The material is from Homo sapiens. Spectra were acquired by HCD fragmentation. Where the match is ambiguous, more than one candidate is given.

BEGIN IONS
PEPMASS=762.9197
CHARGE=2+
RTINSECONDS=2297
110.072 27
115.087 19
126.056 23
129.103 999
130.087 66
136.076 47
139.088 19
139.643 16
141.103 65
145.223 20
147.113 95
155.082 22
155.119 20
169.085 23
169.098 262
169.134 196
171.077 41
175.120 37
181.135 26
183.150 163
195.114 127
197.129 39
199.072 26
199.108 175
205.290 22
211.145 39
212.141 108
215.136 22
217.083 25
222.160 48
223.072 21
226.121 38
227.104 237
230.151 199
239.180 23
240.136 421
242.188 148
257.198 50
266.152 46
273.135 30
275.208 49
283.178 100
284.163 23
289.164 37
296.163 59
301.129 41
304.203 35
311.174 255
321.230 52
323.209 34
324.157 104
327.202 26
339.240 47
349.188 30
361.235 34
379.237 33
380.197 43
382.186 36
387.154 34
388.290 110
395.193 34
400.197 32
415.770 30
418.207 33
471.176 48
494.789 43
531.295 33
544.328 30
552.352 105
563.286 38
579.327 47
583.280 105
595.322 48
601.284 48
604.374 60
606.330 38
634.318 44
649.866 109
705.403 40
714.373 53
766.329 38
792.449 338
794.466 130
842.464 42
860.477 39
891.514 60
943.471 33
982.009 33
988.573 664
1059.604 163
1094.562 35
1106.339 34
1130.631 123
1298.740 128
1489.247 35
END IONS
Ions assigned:
129.103: y_1-H2O
130.087: y_1-NH3
147.113: y_1
199.108: a_2
227.104: b_2
240.136: internal PAA
257.198: y_2-H2O
266.152: internal PVS-H2O
275.208: y_2
284.163: internal PVS
296.163: a_3
311.174: internal PAAA
324.157: b_3
388.290: y_3
395.193: b_4
494.789: y_9++
601.284: internal PVSTSE
604.374: y_5
634.318: b_7
649.866: y_13++
705.403: y_6
792.449: y_7
891.514: y_8
988.573: y_9
1059.604: y_10
1130.631: y_11
1298.740: y_13
First choice: PEPAAAPVSTSELKK
Reliability: 99%
Formula: C67H113N17O23
Precursor error: +3.5 ppm
Intensity explained: 56%
Bonds covered: 12 of 14
Organism: Homo sapiens